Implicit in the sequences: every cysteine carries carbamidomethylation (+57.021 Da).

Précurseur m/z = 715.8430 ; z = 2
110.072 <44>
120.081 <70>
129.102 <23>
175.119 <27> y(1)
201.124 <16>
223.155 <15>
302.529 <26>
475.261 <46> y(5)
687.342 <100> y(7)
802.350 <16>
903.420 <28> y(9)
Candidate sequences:
#1 ADLDLTDPDAAASR (0.90)
Elemental formula: C58H95N17O25
Calculated mass: 1429.6685 Da
Precursor mass error: +2.1 ppm
Order not shown by the fragments: A1-L5, T6-D7, P8-D9, A10-S13

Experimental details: In terms of species, the sample is from Microbacterium sp. LEw-1055. Experimental condition: strain: Viu22. Cleavage enzyme: trypsin. Acquisition instrument: Q Exactive HF.